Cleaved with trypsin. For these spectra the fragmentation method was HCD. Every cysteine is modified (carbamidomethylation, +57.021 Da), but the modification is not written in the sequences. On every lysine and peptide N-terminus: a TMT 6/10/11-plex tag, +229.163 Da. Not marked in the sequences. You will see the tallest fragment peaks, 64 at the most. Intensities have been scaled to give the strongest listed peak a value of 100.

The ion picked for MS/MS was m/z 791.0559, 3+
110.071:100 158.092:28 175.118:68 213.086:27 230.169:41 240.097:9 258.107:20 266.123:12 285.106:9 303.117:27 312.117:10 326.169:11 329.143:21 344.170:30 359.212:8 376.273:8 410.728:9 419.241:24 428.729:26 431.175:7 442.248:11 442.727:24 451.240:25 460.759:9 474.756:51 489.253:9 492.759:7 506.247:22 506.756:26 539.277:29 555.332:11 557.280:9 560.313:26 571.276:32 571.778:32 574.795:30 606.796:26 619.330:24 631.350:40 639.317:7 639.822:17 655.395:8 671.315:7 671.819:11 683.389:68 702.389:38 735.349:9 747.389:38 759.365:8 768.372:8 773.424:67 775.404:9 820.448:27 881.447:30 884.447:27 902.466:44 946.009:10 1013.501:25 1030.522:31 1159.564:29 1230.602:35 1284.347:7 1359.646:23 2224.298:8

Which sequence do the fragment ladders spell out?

Precursor at m/z 791.0559 and 3+, hence neutral mass 2370.146 Da.

y series (read from the C-terminus; start 19.018, water plus a proton):
y1 175.118: +156.100 = R
y? 560.313: +385.195 = an unassigned stretch
y? 631.350: +71.037 = A
y? 702.389: +71.039 = A
y? 773.424: +71.035 = A
y? 902.466: +129.042 = E
y? 1030.522: +128.056 = Q
y? 1159.564: +129.042 = E
y? 1230.602: +71.038 = A
y? 1359.646: +129.044 = E
The whole peptide (MH+) lies 1011.51 above the last y ion, matching an unassigned stretch

b ions in order from the N-terminus, measured from a proton (1.007):
b1 359.212: +358.205 = E with the terminal +229.16
b2 506.247: +147.035 = M(+15.99)
b3 619.330: +113.083 = L/I
b4 747.389: +128.059 = Q
b5 884.447: +137.058 = H

Between the cleavages of b 884.447 and y 1359.646, by the precursor mass: 128.07 = Q

Result: EM(ox)LQHQEAEQEAAA<385.195>R, incomplete where a mass is shown. Read L as L or I.

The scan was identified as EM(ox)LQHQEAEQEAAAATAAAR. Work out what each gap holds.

385.195 Da is ATAAA, whose residues add up to 385.196.
Peptide mass: 2370.144 Da (calculated).

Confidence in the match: almost certain
Matched peaks: 110.071 [imm(H)], 683.389 [b(4)-64], 175.118 [y(1)], 773.424 [y(9)], 902.466 [y(10)], 230.169 [whole tag], 631.350 [y(7)], 702.389 [y(8)], 747.389 [b(4)], 1230.602 [y(13)], 571.778 [y(12)-17^2], 571.276 [b(7)^2], 1030.522 [y(11)], 1159.564 [y(12)], 158.092 [y(1)-17], 820.448 [b(5)-64], 884.447 [b(5)], 560.313 [y(6)], 606.796 [b(8)^2], 506.756 [b(6)^2], 1013.501 [y(11)-17], 442.727 [b(5)^2], 619.330 [b(3)], 1359.646 [y(14)], 506.247 [b(2)], 329.143 [int. QEA], 258.107 [int. QE], 266.123 [int. QH], 555.332 [b(3)-64], 671.819 [y(14)-17^2], 442.248 [b(2)-64], 240.097 [int. QE-18], 735.349 [b(10)^2], 359.212 [b(1)], 671.315 [b(9)^2]